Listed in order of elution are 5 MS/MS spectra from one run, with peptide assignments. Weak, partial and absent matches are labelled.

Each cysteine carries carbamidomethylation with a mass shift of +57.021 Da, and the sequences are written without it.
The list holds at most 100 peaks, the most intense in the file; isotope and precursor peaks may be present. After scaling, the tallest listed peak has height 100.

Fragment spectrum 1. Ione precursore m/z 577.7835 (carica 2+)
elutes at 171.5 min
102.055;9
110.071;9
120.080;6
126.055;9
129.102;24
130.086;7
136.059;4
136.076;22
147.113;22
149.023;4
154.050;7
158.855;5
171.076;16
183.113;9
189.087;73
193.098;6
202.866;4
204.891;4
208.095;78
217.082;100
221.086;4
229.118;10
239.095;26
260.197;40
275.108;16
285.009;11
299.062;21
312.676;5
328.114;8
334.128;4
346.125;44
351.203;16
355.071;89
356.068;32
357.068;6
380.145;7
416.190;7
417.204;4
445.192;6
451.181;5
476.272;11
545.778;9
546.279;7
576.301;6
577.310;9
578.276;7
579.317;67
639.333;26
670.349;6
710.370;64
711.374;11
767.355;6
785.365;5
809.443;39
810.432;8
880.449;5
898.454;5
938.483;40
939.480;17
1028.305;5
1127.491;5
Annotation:
  102.055 Imm-E
  129.102 y1-H2O
  130.086 y1-NH3
  136.076 Imm-Y
  147.113 y1
  189.087 a2
  217.082 b2
  229.118 EV internal
  260.197 y2
  328.114 b3-H2O
  346.125 b3
  380.145 YTD internal
  445.192 b4
  451.181 AYTD internal
  476.272 y4
  639.333 y5
  710.370 y6
  711.374 y6 isotope
  809.443 y7
  938.483 y8
  939.480 y8 isotope
Best match: SQ(+0.98)EVAYTDIK
Match probability: 0.99
Lower-ranked matches: none found

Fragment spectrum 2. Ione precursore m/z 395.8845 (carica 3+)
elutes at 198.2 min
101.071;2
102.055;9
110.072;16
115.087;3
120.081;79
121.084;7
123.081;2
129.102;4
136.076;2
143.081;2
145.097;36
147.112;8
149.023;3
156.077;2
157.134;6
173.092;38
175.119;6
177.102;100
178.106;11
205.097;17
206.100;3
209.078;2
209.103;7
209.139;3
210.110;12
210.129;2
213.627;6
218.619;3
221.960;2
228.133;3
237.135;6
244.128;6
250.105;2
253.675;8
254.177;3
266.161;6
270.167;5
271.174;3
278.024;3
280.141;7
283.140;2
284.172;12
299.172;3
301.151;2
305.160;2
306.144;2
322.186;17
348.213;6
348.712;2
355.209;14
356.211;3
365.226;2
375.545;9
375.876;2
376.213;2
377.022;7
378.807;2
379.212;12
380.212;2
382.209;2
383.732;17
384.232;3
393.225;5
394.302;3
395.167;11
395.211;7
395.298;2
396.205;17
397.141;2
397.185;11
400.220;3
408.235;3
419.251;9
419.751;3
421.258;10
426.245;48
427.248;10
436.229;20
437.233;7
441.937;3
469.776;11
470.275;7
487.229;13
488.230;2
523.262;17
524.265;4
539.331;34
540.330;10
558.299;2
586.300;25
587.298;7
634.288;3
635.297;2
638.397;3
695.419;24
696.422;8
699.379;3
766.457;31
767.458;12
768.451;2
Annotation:
  110.072 Imm-H
  120.081 Imm-F
  121.084 Imm-F isotope
  129.102 y1-H2O
  147.112 y1
  213.627 y4++
  228.133 AGV internal
  244.128 TAA internal
  266.161 y2-H2O
  270.167 y5++
  280.141 AAH internal
  284.172 y2
  299.172 AAGV internal
  301.151 TAAG internal
  348.213 y7++
  348.712 y7++ isotope
  355.209 y3
  356.211 y3 isotope
  383.732 y8++
  384.232 y8++ isotope
  393.225 LAAH internal
  408.235 y4-H2O
  419.251 y9++
  419.751 y9++ isotope
  426.245 y4
  427.248 y4 isotope
  469.776 y10++
  470.275 y10++ isotope
  539.331 y5
  540.330 y5 isotope
  638.397 y6
  695.419 y7
  696.422 y7 isotope
  766.457 y8
  767.458 y8 isotope
Best match: (+43.01)-GFTAAGVLAAHK
Match probability: 0.99
Lower-ranked matches: none found

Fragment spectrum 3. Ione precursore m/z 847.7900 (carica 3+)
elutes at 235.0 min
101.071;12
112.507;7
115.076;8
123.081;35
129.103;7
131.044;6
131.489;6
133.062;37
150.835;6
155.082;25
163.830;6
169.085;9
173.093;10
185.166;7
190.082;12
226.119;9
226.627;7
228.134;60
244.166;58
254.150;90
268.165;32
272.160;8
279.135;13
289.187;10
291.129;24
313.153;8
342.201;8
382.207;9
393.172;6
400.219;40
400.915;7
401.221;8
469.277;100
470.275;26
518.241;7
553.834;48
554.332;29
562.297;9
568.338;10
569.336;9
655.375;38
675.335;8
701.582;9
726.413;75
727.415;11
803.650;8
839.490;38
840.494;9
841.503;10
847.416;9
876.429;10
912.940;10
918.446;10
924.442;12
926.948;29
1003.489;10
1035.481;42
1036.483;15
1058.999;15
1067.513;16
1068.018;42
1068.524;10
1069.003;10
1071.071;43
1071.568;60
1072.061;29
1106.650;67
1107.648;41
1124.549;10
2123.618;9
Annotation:
  101.071 Imm-Q
  129.103 y1-H2O
  155.082 b2-H2O
  173.093 b2
  226.119 QP internal
  226.627 y4-NH3++
  228.134 VQ internal
  244.166 y2
  254.150 b3-H2O
  268.165 PGL internal
  272.160 b3
  382.207 b4-H2O
  400.219 b4
  401.221 b4 isotope
  469.277 y4
  553.834 y11++
  554.332 y11++ isotope
  562.297 PPPQAA internal
  568.338 y5
  569.336 y5 isotope
  655.375 y6
  726.413 y7
  727.415 y7 isotope
  839.490 y8
  840.494 y8 isotope
  1071.071 y22++
  1071.568 y22++ isotope
  1072.061 y22++ 2nd isotope
  1106.650 y11
  1107.648 y11 isotope
Best match: ATVQPPPQAAGSSNQPGLLASVPQPK isolated at M+1
Match probability: 0.90
Lower-ranked matches: none found

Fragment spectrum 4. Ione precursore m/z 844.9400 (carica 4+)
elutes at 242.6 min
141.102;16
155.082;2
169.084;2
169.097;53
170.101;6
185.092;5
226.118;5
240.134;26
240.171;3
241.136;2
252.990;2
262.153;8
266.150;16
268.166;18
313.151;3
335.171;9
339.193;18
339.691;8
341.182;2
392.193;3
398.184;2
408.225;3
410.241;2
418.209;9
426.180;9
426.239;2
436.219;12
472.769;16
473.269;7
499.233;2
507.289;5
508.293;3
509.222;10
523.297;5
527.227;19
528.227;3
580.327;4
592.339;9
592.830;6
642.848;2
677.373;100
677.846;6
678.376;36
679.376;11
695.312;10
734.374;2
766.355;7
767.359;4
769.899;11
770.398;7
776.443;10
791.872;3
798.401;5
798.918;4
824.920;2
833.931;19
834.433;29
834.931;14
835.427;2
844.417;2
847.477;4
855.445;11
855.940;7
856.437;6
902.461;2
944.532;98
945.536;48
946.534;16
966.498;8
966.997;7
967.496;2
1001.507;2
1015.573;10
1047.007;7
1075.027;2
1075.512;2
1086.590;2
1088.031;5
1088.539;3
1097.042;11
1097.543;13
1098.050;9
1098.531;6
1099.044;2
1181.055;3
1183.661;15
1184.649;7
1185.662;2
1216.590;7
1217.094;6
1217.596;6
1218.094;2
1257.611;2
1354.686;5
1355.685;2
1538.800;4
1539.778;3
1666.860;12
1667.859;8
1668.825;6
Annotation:
  141.102 AP-CO internal
  155.082 PG internal
  169.097 AP internal
  170.101 AP internal isotope
  185.092 PS internal
  226.118 b3
  240.134 PAA internal
  241.136 PAA internal isotope
  262.153 y5++
  266.150 APP internal
  268.166 LGP internal
  313.151 b4
  339.193 y7++
  339.691 y7++ isotope
  341.182 SPGV internal
  392.193 b5-H2O
  408.225 PAAPA internal
  410.241 PQLA internal
  426.180 PPAC internal
  426.239 y4
  472.769 y10++
  473.269 y10++ isotope
  507.289 PQLAP internal
  508.293 PQLAP internal isotope
  523.297 y5
  527.227 PPACT internal
  528.227 PPACT internal isotope
  580.327 y6
  592.339 y13++
  642.848 y14++
  677.373 y7
  677.846 b15++
  678.376 y7 isotope
  679.376 y7 2nd isotope
  776.443 y8
  798.401 b17++
  824.920 b18-H2O++
  833.931 b18++
  834.433 b18++ isotope
  834.931 b18++ 2nd isotope
  835.427 b18++ 3rd isotope
  847.477 y9
  855.445 y18++
  855.940 y18++ isotope
  856.437 y18++ 2nd isotope
  944.532 y10
  945.536 y10 isotope
  946.534 y10 2nd isotope
  966.498 b21++
  966.997 b21++ isotope
  967.496 b21++ 2nd isotope
  1015.573 y11
  1086.590 y12
  1088.031 b23-H2O++
  1088.539 b23-H2O++ isotope
  1097.042 b23++
  1097.543 b23++ isotope
  1098.050 b23++ 2nd isotope
  1183.661 y13
  1216.590 b26++
  1217.094 b26++ isotope
  1217.596 b26++ 2nd isotope
  1218.094 b26++ 3rd isotope
  1257.611 b14
  1354.686 b15
  1355.685 b15 isotope
  1666.860 b18
  1667.859 b18 isotope
Best match: GAPSPGVLGPHASEPQLAPPACTPAAPAVPGPPGPR isolated at M+1
Match probability: 0.90
Lower-ranked matches: none found

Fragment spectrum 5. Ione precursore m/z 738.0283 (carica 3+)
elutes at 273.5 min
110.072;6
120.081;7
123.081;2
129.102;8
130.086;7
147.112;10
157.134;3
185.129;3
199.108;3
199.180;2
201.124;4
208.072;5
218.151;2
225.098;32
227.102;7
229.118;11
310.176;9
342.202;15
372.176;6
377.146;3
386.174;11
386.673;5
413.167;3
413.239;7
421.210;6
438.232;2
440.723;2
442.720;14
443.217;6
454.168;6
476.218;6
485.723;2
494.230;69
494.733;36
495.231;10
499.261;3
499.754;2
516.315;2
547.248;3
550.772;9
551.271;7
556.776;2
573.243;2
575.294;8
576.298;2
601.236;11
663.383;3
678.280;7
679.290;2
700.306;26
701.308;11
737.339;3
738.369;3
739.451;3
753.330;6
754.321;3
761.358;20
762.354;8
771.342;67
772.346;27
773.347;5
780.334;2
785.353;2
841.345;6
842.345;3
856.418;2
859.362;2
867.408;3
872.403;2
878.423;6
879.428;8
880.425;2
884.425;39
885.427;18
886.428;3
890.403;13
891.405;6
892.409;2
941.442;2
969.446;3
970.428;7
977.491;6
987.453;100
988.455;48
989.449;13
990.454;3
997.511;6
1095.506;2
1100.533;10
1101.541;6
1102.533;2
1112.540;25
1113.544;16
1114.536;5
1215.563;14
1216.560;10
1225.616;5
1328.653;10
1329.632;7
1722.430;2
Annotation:
  110.072 Imm-H
  120.081 Imm-F
  129.102 y1-H2O
  130.086 y1-NH3
  147.112 y1
  157.134 AI-CO internal
  185.129 AI internal
  199.108 PE-CO internal
  201.124 LD-CO internal
  225.098 b2
  227.102 PE internal
  229.118 LD internal
  310.176 y2
  342.202 ILD internal
  372.176 y6-H2O++
  377.146 NDF internal
  386.174 b7++
  386.673 b7++ isotope
  413.167 PEGE internal
  413.239 AILD internal
  421.210 y3-NH3
  438.232 y3
  442.720 b8++
  443.217 b8++ isotope
  454.168 b4
  476.218 NDFV internal
  494.230 y8++
  494.733 y8++ isotope
  495.231 y8++ 2nd isotope
  499.261 b9++
  550.772 y9++
  551.271 y9++ isotope
  556.776 b10++
  573.243 a5
  575.294 y4
  576.298 y4 isotope
  601.236 b5
  678.280 PEGEHQ internal
  679.290 PEGEHQ internal isotope
  700.306 b6
  701.308 b6 isotope
  753.330 b7-H2O
  754.321 b7-NH3
  761.358 y6
  771.342 b7
  772.346 b7 isotope
  773.347 b7 2nd isotope
  867.408 b8-NH3
  884.425 b8
  885.427 b8 isotope
  886.428 b8 2nd isotope
  890.403 y7
  891.405 y7 isotope
  892.409 y7 2nd isotope
  969.446 y8-H2O
  970.428 y8-NH3
  987.453 y8
  988.455 y8 isotope
  989.449 y8 2nd isotope
  990.454 y8 3rd isotope
  997.511 b9
  1095.506 b10-NH3
  1100.533 y9
  1101.541 y9 isotope
  1112.540 b10
  1113.544 b10 isotope
  1215.563 y10
  1216.560 y10 isotope
  1225.616 b11
  1328.653 y11
Best match: SHNDFVAILDLPEGEHQYK
Match probability: 0.80
Lower-ranked matches: SHNN(+0.98)FVAILDLPEGEHQYK - 0.05

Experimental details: The sample was taken from Homo sapiens. Kinases were enriched with multidrug inhibitor beads from human samples and analysed on a 2 m monolithic silica-C18 column to discover kinase peptides. The runs were used to build a reference spectral library for kinase detection by parallel reaction monitoring. enzyme=trypsin. Peptide fragmentation: HCD.